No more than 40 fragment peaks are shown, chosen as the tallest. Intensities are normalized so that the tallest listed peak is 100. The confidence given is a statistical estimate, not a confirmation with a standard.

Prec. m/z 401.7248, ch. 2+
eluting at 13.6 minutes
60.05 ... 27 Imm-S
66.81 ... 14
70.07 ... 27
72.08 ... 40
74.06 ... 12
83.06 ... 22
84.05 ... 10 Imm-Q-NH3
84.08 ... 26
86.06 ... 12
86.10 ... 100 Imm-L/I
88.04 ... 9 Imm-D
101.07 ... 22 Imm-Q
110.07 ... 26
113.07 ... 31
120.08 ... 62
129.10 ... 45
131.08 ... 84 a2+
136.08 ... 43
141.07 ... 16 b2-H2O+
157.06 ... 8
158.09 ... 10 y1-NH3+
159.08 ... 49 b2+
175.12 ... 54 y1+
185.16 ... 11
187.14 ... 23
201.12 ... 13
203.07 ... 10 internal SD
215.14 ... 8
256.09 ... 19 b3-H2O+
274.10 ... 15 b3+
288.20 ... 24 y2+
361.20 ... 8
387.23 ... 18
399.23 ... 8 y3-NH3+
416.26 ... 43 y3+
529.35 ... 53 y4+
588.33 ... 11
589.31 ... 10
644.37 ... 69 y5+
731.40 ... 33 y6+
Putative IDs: {"ASDLQIR": "99%"}
Mods: none; Formula: C33H59N11O12; Matched intensity: 58%; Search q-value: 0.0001; Protein: PilH (pilH, O30385); Species: Myxococcus xanthus; Residues whose order the peaks leave open: none

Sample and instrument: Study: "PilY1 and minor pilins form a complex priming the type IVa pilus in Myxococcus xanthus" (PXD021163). The sample originates from Myxococcus xanthus DK 1622. Conditions of this sample: strain: DK1622 derivative. The digesting enzyme was trypsin. Spectrometer: Q Exactive.